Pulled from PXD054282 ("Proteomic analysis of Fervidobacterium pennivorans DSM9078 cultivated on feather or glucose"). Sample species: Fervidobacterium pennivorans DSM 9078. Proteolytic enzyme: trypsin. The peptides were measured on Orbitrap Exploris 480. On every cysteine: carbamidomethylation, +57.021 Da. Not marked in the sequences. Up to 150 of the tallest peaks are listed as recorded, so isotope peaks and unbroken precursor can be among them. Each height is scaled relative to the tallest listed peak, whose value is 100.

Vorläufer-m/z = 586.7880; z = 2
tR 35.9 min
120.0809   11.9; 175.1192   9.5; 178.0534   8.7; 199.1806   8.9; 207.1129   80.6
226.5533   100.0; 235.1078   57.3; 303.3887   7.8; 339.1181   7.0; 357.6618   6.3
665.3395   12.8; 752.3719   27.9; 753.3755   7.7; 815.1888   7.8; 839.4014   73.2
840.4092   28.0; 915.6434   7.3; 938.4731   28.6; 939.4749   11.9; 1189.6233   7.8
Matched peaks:
ion	m/z
F immonium	120.0809
y1	175.1192
a2	207.1129
b2	235.1078
y6	665.3395
y7	752.3719
y7 iso1	753.3755
y8	839.4014
y8 iso1	840.4092
y9	938.4731
y9 iso1	939.4749
Shortlist:
- SFVSSGNGYVR	very high
Mods: none
Molecular formula: C51H77N15O17
Precursor error: -0.6 ppm
Bonds covered: 5 of 10
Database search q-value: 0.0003
Protein's organism: Fervidobacterium pennivorans
Order not fixed by the main ion series: S1-F2, G6-V10